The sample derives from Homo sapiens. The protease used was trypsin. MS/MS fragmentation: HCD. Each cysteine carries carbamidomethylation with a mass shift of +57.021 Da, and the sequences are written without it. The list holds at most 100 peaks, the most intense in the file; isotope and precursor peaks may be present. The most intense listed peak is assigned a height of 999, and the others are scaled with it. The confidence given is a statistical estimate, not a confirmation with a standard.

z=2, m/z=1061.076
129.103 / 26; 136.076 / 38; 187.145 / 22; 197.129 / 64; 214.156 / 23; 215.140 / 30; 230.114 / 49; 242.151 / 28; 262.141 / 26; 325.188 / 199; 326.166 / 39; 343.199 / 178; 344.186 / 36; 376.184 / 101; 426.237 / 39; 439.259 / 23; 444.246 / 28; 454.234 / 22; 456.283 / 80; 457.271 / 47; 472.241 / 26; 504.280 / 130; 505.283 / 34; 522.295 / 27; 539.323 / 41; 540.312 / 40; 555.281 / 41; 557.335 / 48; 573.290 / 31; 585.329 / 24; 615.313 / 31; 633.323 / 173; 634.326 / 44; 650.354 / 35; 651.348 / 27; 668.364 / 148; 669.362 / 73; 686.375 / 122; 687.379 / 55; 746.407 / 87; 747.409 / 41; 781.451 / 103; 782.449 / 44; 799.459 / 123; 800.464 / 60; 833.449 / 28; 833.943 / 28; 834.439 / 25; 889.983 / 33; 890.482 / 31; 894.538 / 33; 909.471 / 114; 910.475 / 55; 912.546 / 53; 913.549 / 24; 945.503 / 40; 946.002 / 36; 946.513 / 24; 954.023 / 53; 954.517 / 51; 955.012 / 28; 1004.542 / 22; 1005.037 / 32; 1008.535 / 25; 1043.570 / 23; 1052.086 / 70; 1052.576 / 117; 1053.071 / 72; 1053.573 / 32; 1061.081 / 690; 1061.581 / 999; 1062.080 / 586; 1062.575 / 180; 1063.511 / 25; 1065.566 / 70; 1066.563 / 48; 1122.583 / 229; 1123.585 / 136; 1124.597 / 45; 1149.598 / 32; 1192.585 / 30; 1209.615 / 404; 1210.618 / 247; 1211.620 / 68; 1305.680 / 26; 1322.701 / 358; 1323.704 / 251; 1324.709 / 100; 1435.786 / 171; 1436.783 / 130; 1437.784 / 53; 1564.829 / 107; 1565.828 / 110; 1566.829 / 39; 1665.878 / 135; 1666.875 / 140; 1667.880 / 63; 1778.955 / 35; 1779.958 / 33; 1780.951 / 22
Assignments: y2 = 262.141 | y3 = 376.184 | y4 = 504.280 | y5 = 633.323 | y6 = 746.407 | y7 = 909.471 | y8 = 1008.535 | y9 = 1065.566 | y10 = 1122.583 | y11 = 1209.615 | y12 = 1322.701 | y13 = 1435.786 | y14 = 1564.829 | y15 = 1665.878 | y15++ = 833.449 | y16 = 1778.955 | y16++ = 889.983 | y17++ = 954.023 | y18++ = 1004.542 | b2 = 215.140 | b3 = 343.199 | b4 = 456.283 | b5 = 557.335 | b6 = 686.375 | b7 = 799.459 | b8 = 912.546 | y1-H2O = 129.103 | y5-H2O = 615.313 | y11-NH3 = 1192.585 | y12-NH3 = 1305.680 | y17-NH3++ = 945.503 | b2-H2O = 197.129 | b3-H2O = 325.188 | b4-NH3 = 439.259 | b5-H2O = 539.323 | b6-H2O = 668.364 | b7-H2O = 781.451 | b8-H2O = 894.538 | a2 = 187.145 | p-NH3++ = 1052.576 | p++ = 1061.081 | int. QL-CO = 214.156 | int. TQ = 230.114 | int. QL = 242.151 | int. LTE = 344.186 | int. TQLT = 444.246 | int. LTEI = 457.271 | int. QLTE = 472.241 | imm. Y = 136.076 | y4 isotope = 505.283 | y5 isotope = 634.326 | b6-H2O isotope = 669.362 | b6 isotope = 687.379 | y6 isotope = 747.409 | b7-H2O isotope = 782.449 | b7 isotope = 800.464 | y16++ isotope = 890.482 | y7 isotope = 910.475 | b8 isotope = 913.549 | y17-NH3++ isotope = 946.002 | y17++ isotope = 954.517 | y17++ 2nd isotope = 955.012 | y18++ isotope = 1005.037 | p-NH3++ isotope = 1053.071 | p-NH3++ 2nd isotope = 1053.573 | p++ isotope = 1061.581 | p++ 2nd isotope = 1062.080 | p++ 3rd isotope = 1062.575 | y9 isotope = 1066.563 | y10 isotope = 1123.585 | y10 2nd isotope = 1124.597 | y11 isotope = 1210.618 | y11 2nd isotope = 1211.620 | y12 isotope = 1323.704 | y12 2nd isotope = 1324.709 | y13 isotope = 1436.783 | y13 2nd isotope = 1437.784 | y14 isotope = 1565.828 | y14 2nd isotope = 1566.829 | y15 isotope = 1666.875 | y15 2nd isotope = 1667.880 | y16 isotope = 1779.958 | y16 2nd isotope = 1780.951
Proposed peptides: {"LTQLTEILSGGVYIEKNDK": 0.99}
Matched intensity: 94%
Source protein: Receptor tyrosine-protein kinase erbB-3 (ERBB3, P21860)
Location: 136-154
Protein's organism: Homo sapiens
Measured neutral mass: 2120.137 Da